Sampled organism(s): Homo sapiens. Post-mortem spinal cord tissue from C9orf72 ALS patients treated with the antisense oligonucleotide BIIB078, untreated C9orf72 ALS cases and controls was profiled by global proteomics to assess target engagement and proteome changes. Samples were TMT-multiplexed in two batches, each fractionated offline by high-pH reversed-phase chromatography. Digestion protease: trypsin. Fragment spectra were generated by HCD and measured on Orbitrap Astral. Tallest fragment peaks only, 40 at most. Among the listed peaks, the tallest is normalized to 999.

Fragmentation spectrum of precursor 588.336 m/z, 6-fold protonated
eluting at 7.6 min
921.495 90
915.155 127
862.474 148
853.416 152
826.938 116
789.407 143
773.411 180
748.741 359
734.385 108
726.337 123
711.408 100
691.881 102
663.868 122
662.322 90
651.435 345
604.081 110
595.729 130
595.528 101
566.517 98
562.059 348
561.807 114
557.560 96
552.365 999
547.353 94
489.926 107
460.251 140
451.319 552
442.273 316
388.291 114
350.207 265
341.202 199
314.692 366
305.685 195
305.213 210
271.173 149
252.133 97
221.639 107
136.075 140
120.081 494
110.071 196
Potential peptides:
1. [TMTpro]-HVSAYGPGLSHGMVNK[TMTpro]PATFTIVTK[TMTpro] (0.90)
Bonds covered: 11 of 24 | Source protein: Filamin-C (FLNC, Q14315) | Position in protein: 1861-1885 | Measured neutral mass: 3523.972 Da
Ion assignments: Imm-H (110.071) | Imm-F (120.081) | Imm-Y (136.075) | b1²⁺ (221.639) | b2²⁺ (271.173) | intact tag (305.213) | b3-H2O²⁺ (305.685) | b3²⁺ (314.692) | b4-H2O²⁺ (341.202) | b4²⁺ (350.207) | b1 (442.273) | y1 (451.319) | b6²⁺ (460.251) | b12³⁺ (489.926) | internal-NK[TMTpro] (547.353) | y2 (552.365) | y3 (651.435) | b12²⁺ (734.385) | b16³⁺ (748.741) | b5 (862.474)